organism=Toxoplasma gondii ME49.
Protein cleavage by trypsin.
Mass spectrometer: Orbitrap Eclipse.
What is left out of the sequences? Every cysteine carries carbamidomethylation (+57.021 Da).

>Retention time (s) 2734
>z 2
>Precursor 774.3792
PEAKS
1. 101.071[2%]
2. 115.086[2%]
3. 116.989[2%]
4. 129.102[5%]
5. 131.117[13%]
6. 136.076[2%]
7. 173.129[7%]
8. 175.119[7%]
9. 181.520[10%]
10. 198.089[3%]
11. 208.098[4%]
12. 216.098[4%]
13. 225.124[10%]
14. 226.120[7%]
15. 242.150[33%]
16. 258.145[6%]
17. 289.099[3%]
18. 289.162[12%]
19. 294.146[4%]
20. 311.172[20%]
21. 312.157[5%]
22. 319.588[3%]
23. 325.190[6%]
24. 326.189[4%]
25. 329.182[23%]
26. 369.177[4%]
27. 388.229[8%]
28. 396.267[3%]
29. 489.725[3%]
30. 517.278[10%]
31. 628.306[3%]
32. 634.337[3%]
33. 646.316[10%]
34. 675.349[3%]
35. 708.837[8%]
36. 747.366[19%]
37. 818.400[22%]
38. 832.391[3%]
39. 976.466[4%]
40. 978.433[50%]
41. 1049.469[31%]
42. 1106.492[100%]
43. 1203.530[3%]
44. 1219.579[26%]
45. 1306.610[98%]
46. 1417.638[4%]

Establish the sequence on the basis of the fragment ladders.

The precursor is at m/z 774.3792, its charge is 2+, and its neutral mass is 1546.744 Da.

y series (read from the C-terminus; start 19.018, water plus a proton):
y1 175.119: +156.101 = R
y 289.162: +114.043 = a mass that would fit N, or G + G
y 388.229: +99.067 = V
y 517.278: +129.049 = E
y 646.316: +129.038 = E
y 747.366: +101.050 = T
y 818.400: +71.034 = A
y 978.433: +160.033 = C(+57.02)
y 1049.469: +71.036 = A
y 1106.492: +57.023 = G
y 1219.579: +113.087 = L/I
y 1306.610: +87.031 = S
Remaining mass between the last y ion and MH+: 241.14 = a mass that would fit L/I + Q

The b ladder begins at 1.007 (a proton) and is read from the N-terminus:
b2 242.150: +241.143 = a mass that would fit L/I + Q
b3 329.182: +87.032 = S

The steps fix (241.143 Da)SLGACATEEV(114.043 Da)R, where a mass stands for residues that they leave open. Each L may be isoleucine.

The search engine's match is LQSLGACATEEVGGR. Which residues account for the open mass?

241.143 = LQ (calculated 241.143)
114.043 = GG (calculated 114.043)
Calculated mass 1546.741 Da; observed 1546.744 Da.

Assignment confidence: almost certain
Annotated peaks: 101.071 immonium Q | 175.119 y1 | 198.089 int QS-H2O | 216.098 int QS | 225.124 b2-NH3 | 242.150 b2 | 258.145 int SLG | 289.099 int GAC | 289.162 y3 | 311.172 b3-H2O | 312.157 b3-NH3 | 329.182 b3 | 388.229 y4 | 489.725 y9++ | 517.278 y5 | 628.306 y6-H2O | 646.316 y6 | 708.837 y14-H2O++ | 747.366 y7 | 818.400 y8 | 978.433 y9 | 1049.469 y10 | 1106.492 y11 | 1219.579 y12 | 1306.610 y13 | 1417.638 y14-NH3